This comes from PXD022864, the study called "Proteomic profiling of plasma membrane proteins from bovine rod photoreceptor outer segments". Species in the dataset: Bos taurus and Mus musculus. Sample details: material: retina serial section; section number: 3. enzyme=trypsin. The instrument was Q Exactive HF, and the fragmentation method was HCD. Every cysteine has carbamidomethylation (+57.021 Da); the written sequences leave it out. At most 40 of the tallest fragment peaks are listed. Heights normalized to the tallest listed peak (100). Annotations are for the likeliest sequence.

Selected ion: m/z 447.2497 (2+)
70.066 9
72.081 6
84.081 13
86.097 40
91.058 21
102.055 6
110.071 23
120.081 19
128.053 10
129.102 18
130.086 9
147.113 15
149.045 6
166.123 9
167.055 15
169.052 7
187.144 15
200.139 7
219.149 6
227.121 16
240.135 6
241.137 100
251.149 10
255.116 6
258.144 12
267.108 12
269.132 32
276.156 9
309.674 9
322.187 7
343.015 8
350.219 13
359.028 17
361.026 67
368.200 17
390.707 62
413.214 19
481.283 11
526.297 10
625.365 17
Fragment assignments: no ion series assigned
Sequence: no peptide assigned
Neutral mass: 892.485 Da